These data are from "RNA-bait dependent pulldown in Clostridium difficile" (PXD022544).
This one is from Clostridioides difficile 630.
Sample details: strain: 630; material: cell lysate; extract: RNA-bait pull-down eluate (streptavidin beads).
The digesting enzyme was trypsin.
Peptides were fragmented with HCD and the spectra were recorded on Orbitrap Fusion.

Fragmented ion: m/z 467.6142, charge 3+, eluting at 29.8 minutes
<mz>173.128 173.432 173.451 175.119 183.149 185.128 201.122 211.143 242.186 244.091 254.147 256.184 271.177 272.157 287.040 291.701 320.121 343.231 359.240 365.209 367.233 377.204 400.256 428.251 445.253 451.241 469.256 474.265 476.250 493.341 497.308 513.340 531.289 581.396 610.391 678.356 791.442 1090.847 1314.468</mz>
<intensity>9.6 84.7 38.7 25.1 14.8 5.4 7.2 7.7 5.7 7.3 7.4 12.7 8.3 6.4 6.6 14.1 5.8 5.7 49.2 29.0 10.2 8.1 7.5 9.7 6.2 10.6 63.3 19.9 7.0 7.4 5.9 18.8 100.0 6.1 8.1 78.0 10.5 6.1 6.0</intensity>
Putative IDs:
* IKTVAPLFGDAIR [99%]
Modified residues: none
Calculated monoisotopic mass: 1399.8187 Da
Error: +1.5 ppm
Share of listed intensity explained: 53%
Order not fixed by the main ion series: I1-K2, V4-A5, A11-I12
Peak identities:
173.128 → internal TV-CO
175.119 → y1
183.149 → internal PL-CO
185.128 → internal AI
201.122 → internal TV
211.143 → internal PL
242.186 → b2
244.091 → internal GDA
271.177 → y2-NH3
343.231 → b3
359.240 → y3
400.256 → internal KTVA
474.265 → y4
513.340 → b5
531.289 → y5
610.391 → b6
678.356 → y6
791.442 → y7